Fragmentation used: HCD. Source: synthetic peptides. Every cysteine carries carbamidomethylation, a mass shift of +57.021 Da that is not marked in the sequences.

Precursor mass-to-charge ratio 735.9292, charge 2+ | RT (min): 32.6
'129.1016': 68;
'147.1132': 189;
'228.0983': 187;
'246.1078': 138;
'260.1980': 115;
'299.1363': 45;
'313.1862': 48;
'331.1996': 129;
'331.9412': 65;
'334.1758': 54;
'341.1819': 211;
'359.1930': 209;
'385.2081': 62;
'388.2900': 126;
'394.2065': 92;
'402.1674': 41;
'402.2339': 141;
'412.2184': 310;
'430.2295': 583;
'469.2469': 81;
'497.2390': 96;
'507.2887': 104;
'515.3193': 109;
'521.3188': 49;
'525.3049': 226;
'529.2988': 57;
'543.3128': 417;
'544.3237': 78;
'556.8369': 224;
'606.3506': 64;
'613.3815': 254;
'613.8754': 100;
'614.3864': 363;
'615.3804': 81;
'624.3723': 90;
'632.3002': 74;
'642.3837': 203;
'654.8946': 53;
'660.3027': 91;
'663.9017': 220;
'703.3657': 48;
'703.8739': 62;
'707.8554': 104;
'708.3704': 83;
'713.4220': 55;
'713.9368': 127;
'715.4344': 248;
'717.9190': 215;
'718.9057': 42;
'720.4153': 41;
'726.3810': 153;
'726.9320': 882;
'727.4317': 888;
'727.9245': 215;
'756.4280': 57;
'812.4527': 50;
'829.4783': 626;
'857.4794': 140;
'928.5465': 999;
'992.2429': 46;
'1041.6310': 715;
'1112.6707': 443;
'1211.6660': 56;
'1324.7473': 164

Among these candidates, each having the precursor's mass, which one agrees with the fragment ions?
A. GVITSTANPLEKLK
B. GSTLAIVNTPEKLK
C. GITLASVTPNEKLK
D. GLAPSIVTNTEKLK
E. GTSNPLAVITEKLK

GSTLAIVNTPEKLK, choice B.

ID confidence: 99%
Explained peaks: [(147.11, "y1"), (260.20, "y2"), (388.29, "y3"), (614.39, "y5"), (715.43, "y6"), (829.48, "y7"), (928.55, "y8"), (1041.63, "y9"), (521.32, "y9(2+)"), (1112.67, "y10"), (556.84, "y10(2+)"), (613.38, "y11(2+)"), (663.90, "y12(2+)"), (246.11, "b3"), (359.19, "b4"), (430.23, "b5"), (543.31, "b6"), (642.38, "b7"), (756.43, "b8"), (857.48, "b9"), (1211.67, "b12"), (1324.75, "b13"), (129.10, "y1-H2O"), (812.45, "y7-NH3"), (654.89, "y12-H2O(2+)"), (228.10, "b3-H2O"), (341.18, "b4-H2O"), (412.22, "b5-H2O"), (525.30, "b6-H2O"), (624.37, "b7-H2O"), (331.20, "a4"), (402.23, "a5"), (515.32, "a6"), (726.93, "parent-H2O(2+)"), (727.43, "parent-H2O(2+) isotope")]